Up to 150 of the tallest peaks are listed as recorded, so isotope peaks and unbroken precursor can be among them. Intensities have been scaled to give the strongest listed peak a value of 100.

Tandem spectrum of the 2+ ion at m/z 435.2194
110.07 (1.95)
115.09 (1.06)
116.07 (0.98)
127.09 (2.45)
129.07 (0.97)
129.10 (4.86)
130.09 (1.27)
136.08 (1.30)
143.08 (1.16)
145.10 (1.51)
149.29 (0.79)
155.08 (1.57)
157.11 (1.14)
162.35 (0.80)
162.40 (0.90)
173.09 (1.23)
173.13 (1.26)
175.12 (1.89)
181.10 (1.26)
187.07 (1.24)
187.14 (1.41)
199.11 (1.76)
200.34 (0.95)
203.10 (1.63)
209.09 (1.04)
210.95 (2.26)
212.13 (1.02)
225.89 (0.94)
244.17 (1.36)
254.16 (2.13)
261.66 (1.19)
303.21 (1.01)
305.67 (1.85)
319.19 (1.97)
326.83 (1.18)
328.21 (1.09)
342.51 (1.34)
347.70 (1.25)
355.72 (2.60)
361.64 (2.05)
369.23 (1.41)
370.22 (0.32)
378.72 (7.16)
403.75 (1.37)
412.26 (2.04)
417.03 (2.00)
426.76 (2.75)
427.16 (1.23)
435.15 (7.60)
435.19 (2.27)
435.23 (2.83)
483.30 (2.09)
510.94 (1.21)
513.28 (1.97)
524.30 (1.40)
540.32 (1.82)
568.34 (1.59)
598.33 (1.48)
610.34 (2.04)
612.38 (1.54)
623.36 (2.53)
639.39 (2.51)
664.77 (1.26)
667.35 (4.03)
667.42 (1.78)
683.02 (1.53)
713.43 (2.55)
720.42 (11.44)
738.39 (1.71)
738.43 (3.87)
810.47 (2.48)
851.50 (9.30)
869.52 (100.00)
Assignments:
667.35 → y7
254.16 → y2-18
610.34 → y6
513.28 → y5
175.12 → y1
305.67 → y6^2+
738.39 → y8
369.23 → y3
157.11 → y1-18
Leading candidate: MAGPGSPPR
Probability: 90%
Elemental formula: C36H60N12O11S | Theoretical neutral mass: 868.4225 Da | Precursor error: +2.0 ppm | Cleavages seen: 6 of 8 | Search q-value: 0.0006 | Protein: AP-4 complex accessory subunit RUSC2 (RUSC2, Q8N2Y8) | Protein positions: 531-539 | Measured neutral mass: 868.424 Da | Order not fixed by the main ion series: G5-S6

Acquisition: Organism of origin: Homo sapiens. Digestion: none; peptides measured without protease treatment. Which instrument? Orbitrap Ascend.